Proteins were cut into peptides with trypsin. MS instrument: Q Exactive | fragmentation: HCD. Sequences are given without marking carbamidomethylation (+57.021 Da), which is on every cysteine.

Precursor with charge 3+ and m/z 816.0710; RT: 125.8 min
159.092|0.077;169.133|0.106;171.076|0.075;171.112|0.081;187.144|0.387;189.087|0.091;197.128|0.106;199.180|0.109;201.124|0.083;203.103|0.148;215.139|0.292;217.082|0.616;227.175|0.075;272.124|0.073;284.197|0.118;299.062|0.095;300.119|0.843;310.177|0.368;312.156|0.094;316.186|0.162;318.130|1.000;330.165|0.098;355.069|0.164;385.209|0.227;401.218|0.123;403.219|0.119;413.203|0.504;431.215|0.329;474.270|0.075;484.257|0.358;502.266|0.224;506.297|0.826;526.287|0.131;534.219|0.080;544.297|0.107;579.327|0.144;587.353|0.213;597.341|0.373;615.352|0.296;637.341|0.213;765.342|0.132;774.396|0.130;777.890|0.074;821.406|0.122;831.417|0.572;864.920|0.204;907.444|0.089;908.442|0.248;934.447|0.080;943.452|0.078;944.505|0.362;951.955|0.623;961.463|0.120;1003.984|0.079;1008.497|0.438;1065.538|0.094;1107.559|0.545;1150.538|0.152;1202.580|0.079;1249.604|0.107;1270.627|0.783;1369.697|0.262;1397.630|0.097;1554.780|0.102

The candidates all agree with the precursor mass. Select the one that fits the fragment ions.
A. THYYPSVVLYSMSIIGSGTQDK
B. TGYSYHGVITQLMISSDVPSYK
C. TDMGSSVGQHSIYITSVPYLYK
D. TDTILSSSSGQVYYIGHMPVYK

It is D, TDTILSSSSGQVYYIGHMPVYK. Matched b and y fragment ions: 2 for A, 2 for B, 3 for C and 21 for D.

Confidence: almost certain
Ion assignments: 318.13: b3+, 300.12: b3-H2O+, 506.30: y4+, 1270.63: y10+, 951.96: y17++, 217.08: b2+, 831.42: y7+, 1107.56: y9+, 413.20: b4-H2O+, 1008.50: y18++, 187.14: internal TI-CO, 310.18: y2+, 944.51: y8+, 431.22: b4+, 215.14: internal TI, 1369.70: y11+, 908.44: y16++, 637.34: y5+, 864.92: y15++, 1150.54: b21++, 526.29: b5-H2O+, 774.40: y6+, 821.41: y14++, 403.22: a4+, 199.18: internal IL-CO, 544.30: b5+, 169.13: internal PV-CO, 197.13: internal PV, 1554.78: y13+, 330.17: internal DTI, 312.16: internal DTI-H2O, 189.09: a2+, 201.12: internal LS, 171.11: internal IG, 943.45: y17-NH3++, 227.18: internal IL, 777.89: y13++